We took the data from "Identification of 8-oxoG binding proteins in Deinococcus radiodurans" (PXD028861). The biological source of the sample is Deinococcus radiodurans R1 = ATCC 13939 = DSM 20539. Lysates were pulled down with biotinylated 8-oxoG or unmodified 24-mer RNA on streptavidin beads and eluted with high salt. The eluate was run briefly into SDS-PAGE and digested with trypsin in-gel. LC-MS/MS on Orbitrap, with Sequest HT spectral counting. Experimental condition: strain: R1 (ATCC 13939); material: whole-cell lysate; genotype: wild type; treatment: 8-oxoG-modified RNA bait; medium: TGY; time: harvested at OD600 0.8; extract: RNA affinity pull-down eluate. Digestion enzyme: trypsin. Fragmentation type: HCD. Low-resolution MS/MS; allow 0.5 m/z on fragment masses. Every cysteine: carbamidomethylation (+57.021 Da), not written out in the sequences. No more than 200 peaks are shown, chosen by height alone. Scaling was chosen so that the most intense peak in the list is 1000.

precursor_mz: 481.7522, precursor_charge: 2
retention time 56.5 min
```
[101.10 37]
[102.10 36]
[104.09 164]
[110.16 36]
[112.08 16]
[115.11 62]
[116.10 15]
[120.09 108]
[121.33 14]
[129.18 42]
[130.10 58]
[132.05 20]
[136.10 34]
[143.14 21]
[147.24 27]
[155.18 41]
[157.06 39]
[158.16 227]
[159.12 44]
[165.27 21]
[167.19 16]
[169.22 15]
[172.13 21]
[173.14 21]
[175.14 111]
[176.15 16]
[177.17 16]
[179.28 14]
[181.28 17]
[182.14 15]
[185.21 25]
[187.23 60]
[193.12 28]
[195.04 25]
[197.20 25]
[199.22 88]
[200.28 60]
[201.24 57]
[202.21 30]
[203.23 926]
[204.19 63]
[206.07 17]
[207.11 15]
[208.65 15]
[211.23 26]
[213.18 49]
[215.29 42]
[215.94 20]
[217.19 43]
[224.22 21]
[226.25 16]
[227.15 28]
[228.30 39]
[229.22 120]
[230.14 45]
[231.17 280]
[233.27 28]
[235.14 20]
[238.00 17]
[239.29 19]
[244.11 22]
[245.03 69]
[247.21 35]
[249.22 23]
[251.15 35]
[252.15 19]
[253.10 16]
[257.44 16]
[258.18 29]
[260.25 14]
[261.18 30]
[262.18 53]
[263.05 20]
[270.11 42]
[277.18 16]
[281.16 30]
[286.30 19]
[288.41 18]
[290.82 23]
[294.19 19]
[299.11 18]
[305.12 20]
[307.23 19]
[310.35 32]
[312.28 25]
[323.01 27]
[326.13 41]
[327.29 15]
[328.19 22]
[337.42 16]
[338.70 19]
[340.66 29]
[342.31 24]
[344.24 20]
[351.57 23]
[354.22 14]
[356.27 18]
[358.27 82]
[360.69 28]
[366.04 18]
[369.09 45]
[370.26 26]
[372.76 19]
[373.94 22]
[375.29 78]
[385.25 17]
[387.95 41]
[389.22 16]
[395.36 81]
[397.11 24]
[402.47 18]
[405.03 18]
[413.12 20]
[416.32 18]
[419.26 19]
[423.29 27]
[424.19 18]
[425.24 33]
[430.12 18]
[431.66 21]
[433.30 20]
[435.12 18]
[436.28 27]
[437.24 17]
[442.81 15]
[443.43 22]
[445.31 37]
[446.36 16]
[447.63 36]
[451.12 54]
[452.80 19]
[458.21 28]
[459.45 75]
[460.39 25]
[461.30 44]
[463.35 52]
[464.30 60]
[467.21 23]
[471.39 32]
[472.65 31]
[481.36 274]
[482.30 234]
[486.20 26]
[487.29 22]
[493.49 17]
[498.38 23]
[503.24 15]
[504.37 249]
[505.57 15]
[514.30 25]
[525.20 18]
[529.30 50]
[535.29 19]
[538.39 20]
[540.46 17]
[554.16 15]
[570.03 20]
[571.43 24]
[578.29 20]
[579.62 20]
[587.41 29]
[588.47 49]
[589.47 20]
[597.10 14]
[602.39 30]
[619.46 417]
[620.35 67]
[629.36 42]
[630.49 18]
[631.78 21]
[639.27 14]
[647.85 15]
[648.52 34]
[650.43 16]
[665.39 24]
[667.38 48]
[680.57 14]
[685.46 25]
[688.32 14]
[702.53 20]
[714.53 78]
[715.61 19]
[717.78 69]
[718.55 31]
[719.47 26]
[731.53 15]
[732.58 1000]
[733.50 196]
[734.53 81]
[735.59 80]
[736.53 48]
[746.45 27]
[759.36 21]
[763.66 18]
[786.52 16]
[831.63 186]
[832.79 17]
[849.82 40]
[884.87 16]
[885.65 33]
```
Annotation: 175.14: y1; 262.18: y2; 375.29: y3; 504.37: y4; 619.46: y5; 732.58: y6; 831.63: y7; 231.17: b2; 588.47: b5; 158.16: y1-NH3; 213.18: b2-H2O; 203.23: a2; 505.57: y4 13C; 589.47: b5 13C; 620.35: y5 13C; 733.50: y6 13C; 832.79: y7 13C
Assignment: MVLDEISR
Certainty: firm, 99%
Mods: none
Elemental formula: C40H71N11O14S
Monoisotopic mass: 961.4903 Da
Mass error: -0.4 ppm
Intensity explained: 40%
Bond coverage: 7 of 7
Taxon: Deinococcus radiodurans
Residues whose order the peaks leave open: none